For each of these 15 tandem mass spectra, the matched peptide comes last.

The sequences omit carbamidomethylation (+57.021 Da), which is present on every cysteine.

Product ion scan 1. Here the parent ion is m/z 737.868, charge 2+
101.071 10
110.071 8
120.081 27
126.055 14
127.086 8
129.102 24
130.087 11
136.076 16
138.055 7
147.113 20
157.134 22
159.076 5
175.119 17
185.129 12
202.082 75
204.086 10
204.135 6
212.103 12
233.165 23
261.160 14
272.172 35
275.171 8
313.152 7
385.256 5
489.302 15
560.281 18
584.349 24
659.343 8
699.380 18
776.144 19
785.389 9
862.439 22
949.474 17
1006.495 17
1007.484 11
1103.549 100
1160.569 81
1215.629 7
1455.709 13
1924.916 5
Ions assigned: 175.119 (y(1)) | 272.172 (y(2)) | 385.256 (y(3)) | 584.349 (y(5)) | 699.380 (y(6)) | 862.439 (y(7)) | 949.474 (y(8)) | 1006.495 (y(9)) | 1103.549 (y(10)) | 1160.569 (y(11)) | 202.082 (b(2)) | 212.103 (int(GPG)) | 101.071 (imm Q) | 136.076 (imm Y)
Assignment: SNIGPGSYDAQIPR
How sure: secure
Matched intensity: 57%

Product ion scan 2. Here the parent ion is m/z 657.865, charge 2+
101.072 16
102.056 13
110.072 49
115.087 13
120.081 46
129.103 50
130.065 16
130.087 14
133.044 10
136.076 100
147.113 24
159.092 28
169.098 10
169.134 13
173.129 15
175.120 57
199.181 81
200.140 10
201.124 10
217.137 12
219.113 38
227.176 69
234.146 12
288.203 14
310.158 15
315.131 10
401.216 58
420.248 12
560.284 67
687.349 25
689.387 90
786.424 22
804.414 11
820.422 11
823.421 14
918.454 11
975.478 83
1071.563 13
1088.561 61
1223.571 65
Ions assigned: 147.113 (y(1)) | 234.146 (y(2)) | 420.248 (y(4)) | 689.387 (y(7)) | 804.414 (y(8)) | 918.454 (y(9)) | 975.478 (y(10)) | 1088.561 (y(11)) | 227.176 (b(2)) | 129.103 (y(1)-H2O) | 130.087 (y(1)-NH3) | 199.181 (a(2))
Assignment: ILLGNDPATSVSK
How sure: secure
Matched intensity: 40%

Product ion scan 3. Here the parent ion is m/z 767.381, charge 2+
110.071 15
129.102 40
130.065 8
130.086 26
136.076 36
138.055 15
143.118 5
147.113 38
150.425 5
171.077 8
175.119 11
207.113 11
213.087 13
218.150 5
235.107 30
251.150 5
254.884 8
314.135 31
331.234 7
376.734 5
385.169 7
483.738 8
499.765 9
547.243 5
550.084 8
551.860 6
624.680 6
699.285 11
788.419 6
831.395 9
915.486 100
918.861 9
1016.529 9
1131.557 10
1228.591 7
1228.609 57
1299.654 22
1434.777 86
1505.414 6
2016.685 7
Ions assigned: 175.119 (y(1)) | 915.486 (y(9)) | 1016.529 (y(10)) | 1131.557 (y(11)) | 1228.609 (y(12)) | 1299.654 (y(13)) | 235.107 (b(2)) | 499.765 (y(10)-H2O++) | 207.113 (a(2)) | 213.087 (int(PD)) | 314.135 (int(PDT)) | 385.169 (int(APDT)) | 136.076 (imm Y)
Assignment: AYAPDTPTAAASIER
How sure: probable
Matched intensity: 49%

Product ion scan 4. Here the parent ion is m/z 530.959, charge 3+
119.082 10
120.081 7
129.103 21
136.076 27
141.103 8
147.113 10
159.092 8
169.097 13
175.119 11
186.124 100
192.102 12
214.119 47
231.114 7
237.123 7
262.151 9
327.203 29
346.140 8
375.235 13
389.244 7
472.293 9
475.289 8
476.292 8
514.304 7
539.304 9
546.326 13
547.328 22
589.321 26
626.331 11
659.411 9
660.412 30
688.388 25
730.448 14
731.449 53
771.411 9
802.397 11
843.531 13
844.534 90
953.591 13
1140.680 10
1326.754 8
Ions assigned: 175.119 (y(1)) | 375.235 (y(3)) | 472.293 (y(4)) | 514.304 (y(9)++) | 1140.680 (y(10)) | 1326.754 (y(11)) | 237.123 (a(2)) | 136.076 (imm Y) | 159.092 (imm W)
Assignment: YTWLDQAIKPTVR
How sure: probable
Matched intensity: 13%

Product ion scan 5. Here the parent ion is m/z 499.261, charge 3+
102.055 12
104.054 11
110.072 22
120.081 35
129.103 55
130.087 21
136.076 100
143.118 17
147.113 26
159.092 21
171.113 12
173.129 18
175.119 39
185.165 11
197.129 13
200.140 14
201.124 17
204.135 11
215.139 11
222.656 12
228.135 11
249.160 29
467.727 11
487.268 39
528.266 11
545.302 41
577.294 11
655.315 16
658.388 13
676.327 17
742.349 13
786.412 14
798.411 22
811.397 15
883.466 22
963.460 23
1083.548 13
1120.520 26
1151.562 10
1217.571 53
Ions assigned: 175.119 (y(1)) | 655.315 (y(5)) | 742.349 (y(6)) | 1083.548 (y(9)) | 171.113 (b(2)) | 143.118 (a(2)) | 102.055 (imm E) | 110.072 (imm H)
Assignment: VAEIIDLSHEVDR
How sure: probable
Matched intensity: 16%

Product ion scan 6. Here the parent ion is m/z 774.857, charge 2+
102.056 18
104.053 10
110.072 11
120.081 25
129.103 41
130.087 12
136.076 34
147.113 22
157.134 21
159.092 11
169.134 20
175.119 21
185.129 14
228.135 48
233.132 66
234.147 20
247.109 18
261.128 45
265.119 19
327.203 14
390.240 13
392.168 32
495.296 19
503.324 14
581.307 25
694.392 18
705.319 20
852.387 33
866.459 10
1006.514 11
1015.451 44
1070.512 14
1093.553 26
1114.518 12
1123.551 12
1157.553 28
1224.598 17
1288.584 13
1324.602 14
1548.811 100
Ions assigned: 147.113 (y(1)) | 234.147 (y(2)) | 390.240 (y(4)) | 503.324 (y(5)) | 866.459 (y(8)) | 1070.512 (y(10)) | 1157.553 (y(11)) | 1288.584 (y(12)) | 261.128 (b(2)) | 392.168 (b(3)) | 129.103 (y(1)-H2O) | 130.087 (y(1)-NH3) | 1093.553 (y(11)-CH4SO) | 1224.598 (y(12)-CH4SO) | 233.132 (a(2)) | 102.056 (imm E) | 104.053 (imm M) | 136.076 (imm Y)
Assignment: M(ox)LMSGM(ox)YAELGVSK
How sure: secure
Matched intensity: 45%

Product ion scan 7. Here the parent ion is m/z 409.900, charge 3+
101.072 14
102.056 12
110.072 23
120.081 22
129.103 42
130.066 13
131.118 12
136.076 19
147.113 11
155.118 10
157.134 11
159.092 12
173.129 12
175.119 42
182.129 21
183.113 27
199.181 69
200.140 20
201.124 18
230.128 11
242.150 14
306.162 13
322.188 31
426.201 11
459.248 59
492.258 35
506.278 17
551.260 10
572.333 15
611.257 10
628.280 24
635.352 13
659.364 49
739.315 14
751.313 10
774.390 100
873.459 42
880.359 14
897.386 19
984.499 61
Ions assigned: 175.119 (y(1)) | 322.188 (y(2)) | 459.248 (y(3)) | 230.128 (y(3)++) | 572.333 (y(4)) | 659.364 (y(5)) | 774.390 (y(6)) | 873.459 (y(7)) | 984.499 (y(8)-NH3) | 492.258 (y(8)-H2O++) | 199.181 (a(2)) | 173.129 (int(SI-CO)) | 183.113 (int(SI-H2O)) | 201.124 (int(SI)) | 242.150 (int(LQ)) | 101.072 (imm Q) | 110.072 (imm H) | 120.081 (imm F)
Assignment: LLQVDSIHFR
How sure: secure
Matched intensity: 66%

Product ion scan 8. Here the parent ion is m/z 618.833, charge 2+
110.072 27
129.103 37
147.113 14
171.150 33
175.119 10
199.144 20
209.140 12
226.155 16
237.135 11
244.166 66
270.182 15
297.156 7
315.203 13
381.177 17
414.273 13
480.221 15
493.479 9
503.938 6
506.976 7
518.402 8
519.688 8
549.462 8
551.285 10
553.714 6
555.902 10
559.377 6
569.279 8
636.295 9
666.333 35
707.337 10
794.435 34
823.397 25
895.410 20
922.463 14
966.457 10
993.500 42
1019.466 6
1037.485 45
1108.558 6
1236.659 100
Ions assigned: 147.113 (y(1)) | 244.166 (y(2)) | 315.203 (y(3)) | 414.273 (y(4)) | 794.435 (y(8)) | 1108.558 (y(11)) | 823.397 (b(8)) | 922.463 (b(9)) | 993.500 (b(10)) | 129.103 (y(1)-H2O) | 226.155 (y(2)-H2O) | 297.156 (b(3)-H2O) | 1236.659 (precursor) | 381.177 (int(PPAD)) | 551.285 (int(PPADVA))
Assignment: KGEQPPADVAPK
How sure: secure
Matched intensity: 54%

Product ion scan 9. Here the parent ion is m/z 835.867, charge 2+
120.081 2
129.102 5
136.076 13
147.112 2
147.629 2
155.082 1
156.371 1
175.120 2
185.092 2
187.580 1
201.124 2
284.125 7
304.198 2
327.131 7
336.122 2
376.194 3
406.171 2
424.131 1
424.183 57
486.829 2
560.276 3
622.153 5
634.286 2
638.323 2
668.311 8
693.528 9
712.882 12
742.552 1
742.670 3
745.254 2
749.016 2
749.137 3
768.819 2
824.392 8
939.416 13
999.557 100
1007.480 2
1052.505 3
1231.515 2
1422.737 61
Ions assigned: 175.120 (y(1)) | 376.194 (y(4)) | 638.323 (y(6)) | 824.392 (y(8)) | 939.416 (y(9)) | 1052.505 (y(10)) | 668.311 (y(13)++) | 336.122 (b(3)) | 136.076 (imm Y)
Assignment: YGDPGELDGEYVSGGR
How sure: probable
Matched intensity: 15%

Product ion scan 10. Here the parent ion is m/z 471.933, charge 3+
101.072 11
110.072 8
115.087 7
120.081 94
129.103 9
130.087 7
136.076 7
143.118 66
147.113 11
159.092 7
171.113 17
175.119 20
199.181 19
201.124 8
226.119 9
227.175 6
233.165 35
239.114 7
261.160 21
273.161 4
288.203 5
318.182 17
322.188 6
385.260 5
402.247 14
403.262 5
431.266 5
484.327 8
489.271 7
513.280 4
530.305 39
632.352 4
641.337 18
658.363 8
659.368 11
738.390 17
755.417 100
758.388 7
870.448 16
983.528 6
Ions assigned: 175.119 (y(1)) | 288.203 (y(2)) | 402.247 (y(3)) | 530.305 (y(4)) | 658.363 (y(5)) | 755.417 (y(6)) | 870.448 (y(7)) | 983.528 (y(8)) | 171.113 (b(2)) | 318.182 (b(3)) | 431.266 (b(4)) | 513.280 (y(4)-NH3) | 641.337 (y(5)-NH3) | 738.390 (y(6)-NH3) | 143.118 (a(2)) | 199.181 (int(II-CO)) | 226.119 (int(PQ)) | 227.175 (int(II)) | 233.165 (int(LF-CO)) | 261.160 (int(LF)) | 489.271 (int(FIID)) | 101.072 (imm Q) | 120.081 (imm F)
Assignment: GLFIIDPQQNLR
How sure: secure
Matched intensity: 82%

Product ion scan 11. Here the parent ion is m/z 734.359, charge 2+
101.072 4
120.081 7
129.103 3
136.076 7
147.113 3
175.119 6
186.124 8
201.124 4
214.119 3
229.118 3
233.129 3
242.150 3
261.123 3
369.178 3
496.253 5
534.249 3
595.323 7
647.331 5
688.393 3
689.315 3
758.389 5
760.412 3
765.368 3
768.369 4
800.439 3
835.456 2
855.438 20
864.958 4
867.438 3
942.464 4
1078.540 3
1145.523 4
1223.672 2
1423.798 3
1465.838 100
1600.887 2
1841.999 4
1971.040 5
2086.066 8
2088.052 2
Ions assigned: 147.113 (y(1)) | 688.393 (y(6)) | 835.456 (y(7)) | 1078.540 (y(9)) | 129.103 (y(1)-H2O) | 101.072 (a(2)) | 120.081 (imm F)
Assignment: GANFDQFIEAIDK
How sure: probable
Matched intensity: 9%

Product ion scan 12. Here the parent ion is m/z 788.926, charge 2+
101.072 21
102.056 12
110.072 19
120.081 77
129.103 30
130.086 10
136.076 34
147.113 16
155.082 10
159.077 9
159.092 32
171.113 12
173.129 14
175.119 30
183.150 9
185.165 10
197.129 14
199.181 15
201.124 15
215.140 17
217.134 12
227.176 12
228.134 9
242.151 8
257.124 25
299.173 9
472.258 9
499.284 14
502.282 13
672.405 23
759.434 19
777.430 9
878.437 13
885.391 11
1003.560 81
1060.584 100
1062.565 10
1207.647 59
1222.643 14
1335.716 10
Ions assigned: 175.119 (y(1)) | 672.405 (y(6)) | 759.434 (y(7)) | 1003.560 (y(9)) | 502.282 (y(9)++) | 1060.584 (y(10)) | 1207.647 (y(11)) | 1335.716 (y(13)) | 242.151 (b(3)) | 299.173 (b(4)) | 101.072 (a(2)) | 155.082 (int(GP)) | 171.113 (int(IG)) | 173.129 (int(LS-CO)) | 201.124 (int(LS)) | 120.081 (imm F)
Assignment: GAIGAFGPFSPLSSLR
How sure: secure
Matched intensity: 58%

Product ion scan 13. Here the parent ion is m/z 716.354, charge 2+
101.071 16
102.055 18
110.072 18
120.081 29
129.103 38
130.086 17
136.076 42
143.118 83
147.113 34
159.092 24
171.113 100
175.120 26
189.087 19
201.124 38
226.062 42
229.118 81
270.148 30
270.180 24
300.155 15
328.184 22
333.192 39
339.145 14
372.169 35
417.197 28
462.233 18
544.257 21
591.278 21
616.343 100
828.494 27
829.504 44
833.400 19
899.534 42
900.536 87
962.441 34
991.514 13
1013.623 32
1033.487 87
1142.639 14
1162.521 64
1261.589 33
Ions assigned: 147.113 (y(1)) | 333.192 (y(2)) | 462.233 (y(3)) | 591.278 (y(4)) | 833.400 (y(6)) | 962.441 (y(7)) | 1033.487 (y(8)) | 1162.521 (y(9)) | 1261.589 (y(10)) | 171.113 (b(2)) | 270.180 (b(3)) | 129.103 (y(1)-H2O) | 130.086 (y(1)-NH3) | 143.118 (a(2)) | 201.124 (int(VE-CO)) | 229.118 (int(VE)) | 300.155 (int(VEA)) | 328.184 (int(VVE)) | 102.055 (imm E) | 159.092 (imm W)
Assignment: AVVEAEELEEWK
How sure: secure
Matched intensity: 54%

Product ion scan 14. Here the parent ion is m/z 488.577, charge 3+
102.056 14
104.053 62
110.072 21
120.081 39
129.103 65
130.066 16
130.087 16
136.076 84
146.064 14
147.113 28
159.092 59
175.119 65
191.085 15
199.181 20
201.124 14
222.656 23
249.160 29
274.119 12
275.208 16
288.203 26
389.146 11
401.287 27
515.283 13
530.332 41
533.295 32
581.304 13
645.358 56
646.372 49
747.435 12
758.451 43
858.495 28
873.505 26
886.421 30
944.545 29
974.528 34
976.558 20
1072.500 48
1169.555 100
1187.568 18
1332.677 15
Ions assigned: 147.113 (y(1)) | 275.208 (y(2)) | 533.295 (y(4)) | 646.372 (y(5)) | 873.505 (y(7)) | 944.545 (y(8)) | 1332.677 (y(11)) | 129.103 (y(1)-H2O) | 130.087 (y(1)-NH3) | 515.283 (y(4)-H2O) | 191.085 (a(2)) | 389.146 (int(SDW)) | 102.056 (imm E) | 104.053 (imm M) | 159.092 (imm W)
Assignment: MSDWANLIEEKK
How sure: secure
Matched intensity: 35%

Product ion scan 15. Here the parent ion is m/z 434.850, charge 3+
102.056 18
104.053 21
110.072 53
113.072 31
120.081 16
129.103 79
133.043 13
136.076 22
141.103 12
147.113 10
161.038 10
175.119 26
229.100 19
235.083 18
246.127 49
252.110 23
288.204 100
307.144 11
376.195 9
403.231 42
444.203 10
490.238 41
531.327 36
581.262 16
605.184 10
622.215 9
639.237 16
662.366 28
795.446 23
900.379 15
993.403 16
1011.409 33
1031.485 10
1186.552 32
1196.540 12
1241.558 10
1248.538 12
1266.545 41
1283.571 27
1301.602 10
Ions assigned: 147.113 (y(1)) | 307.144 (y(2)) | 444.203 (y(3)) | 581.262 (y(4)) | 900.379 (y(7)) | 129.103 (y(1)-H2O) | 1011.409 (y(8)-H2O) | 133.043 (a(1)) | 246.127 (a(2)) | 102.056 (imm E) | 110.072 (imm H) | 120.081 (imm F)
Assignment: CIEGFDHHCK
How sure: secure
Matched intensity: 33%

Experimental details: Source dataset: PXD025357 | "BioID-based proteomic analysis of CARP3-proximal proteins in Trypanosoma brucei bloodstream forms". Sample species: Trypanosoma brucei. For digestion, trypsin was used. MS/MS acquired on Q Exactive. These are deconvoluted peaks, so an ion of higher charge, the precursor included, can appear at its 1+ m/z.